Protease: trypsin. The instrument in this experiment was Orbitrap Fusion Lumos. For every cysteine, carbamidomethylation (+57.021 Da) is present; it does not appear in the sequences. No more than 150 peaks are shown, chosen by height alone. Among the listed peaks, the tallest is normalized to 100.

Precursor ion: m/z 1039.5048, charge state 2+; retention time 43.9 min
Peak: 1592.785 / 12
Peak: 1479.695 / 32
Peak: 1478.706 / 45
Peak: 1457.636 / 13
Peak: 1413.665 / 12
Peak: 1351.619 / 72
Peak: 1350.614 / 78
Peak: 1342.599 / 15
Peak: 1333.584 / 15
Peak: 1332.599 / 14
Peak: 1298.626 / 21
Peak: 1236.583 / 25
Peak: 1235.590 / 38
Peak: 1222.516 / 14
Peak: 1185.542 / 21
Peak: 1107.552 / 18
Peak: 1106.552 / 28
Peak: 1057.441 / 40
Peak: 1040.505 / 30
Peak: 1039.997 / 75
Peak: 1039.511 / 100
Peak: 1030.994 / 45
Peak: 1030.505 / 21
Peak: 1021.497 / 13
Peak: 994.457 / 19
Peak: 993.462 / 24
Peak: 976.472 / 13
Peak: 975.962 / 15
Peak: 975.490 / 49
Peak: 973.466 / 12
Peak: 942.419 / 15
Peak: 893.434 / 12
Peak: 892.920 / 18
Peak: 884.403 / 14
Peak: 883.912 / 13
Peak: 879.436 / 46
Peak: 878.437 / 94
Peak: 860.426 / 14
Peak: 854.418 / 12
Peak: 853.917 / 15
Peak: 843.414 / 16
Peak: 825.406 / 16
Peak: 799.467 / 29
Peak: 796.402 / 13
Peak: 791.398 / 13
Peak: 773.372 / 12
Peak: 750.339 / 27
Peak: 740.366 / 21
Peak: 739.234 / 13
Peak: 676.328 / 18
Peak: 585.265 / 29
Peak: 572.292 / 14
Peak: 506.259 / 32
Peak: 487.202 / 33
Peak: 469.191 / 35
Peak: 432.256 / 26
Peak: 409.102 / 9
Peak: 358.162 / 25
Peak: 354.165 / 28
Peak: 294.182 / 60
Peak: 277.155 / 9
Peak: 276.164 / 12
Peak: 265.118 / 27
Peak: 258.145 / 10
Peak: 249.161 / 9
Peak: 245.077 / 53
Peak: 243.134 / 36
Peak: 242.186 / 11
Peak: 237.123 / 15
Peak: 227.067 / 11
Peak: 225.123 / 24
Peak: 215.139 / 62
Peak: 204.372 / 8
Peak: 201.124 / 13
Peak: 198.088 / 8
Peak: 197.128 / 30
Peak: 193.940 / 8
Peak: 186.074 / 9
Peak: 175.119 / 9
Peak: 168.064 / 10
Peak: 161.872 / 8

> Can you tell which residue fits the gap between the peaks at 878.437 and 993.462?
They sit 115.025 apart, and that matches aspartate (D) (residue mass 115.027).

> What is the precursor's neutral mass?
With 1.00728 as the proton mass, (m/z − 1.00728) × 2 = 2076.995 Da.

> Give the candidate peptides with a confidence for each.
1. ELEDLKDEIDSREPDFK (high)

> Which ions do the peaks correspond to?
{"294.182": "y2+", "506.259": "y4+", "791.398": "y6+", "878.437": "y7+", "993.462": "y8+", "1106.552": "y9+", "1235.590": "y10+", "1350.614": "y11+", "1478.706": "y12+", "796.402": "y13++", "853.917": "y14++", "243.134": "b2+", "487.202": "b4+", "843.414": "b7+", "892.920": "b15++", "277.155": "y2-NH3+", "860.426": "y7-H2O+", "1332.599": "y11-H2O+", "1333.584": "y11-NH3+", "225.123": "b2-H2O+", "354.165": "b3-H2O+", "469.191": "b4-H2O+", "825.406": "b7-H2O+", "883.912": "b15-H2O++", "215.139": "a2+", "1030.505": "precursor-H2O++", "1030.994": "precursor-NH3++", "227.067": "internal-ED-H2O", "242.186": "internal-LK", "245.077": "internal-ED", "358.162": "internal-LED", "854.418": "y14++ 13C", "879.436": "y7+ 13C", "994.457": "y8+ 13C", "1107.552": "y9+ 13C", "1236.583": "y10+ 13C", "1351.619": "y11+ 13C"}

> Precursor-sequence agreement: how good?
The calculated m/z comes out at 1039.4998, for an error of +4.8 ppm.

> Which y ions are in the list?
y2, y4, y6, y7, y8, y9, y10, y11, y12, y13 and y14.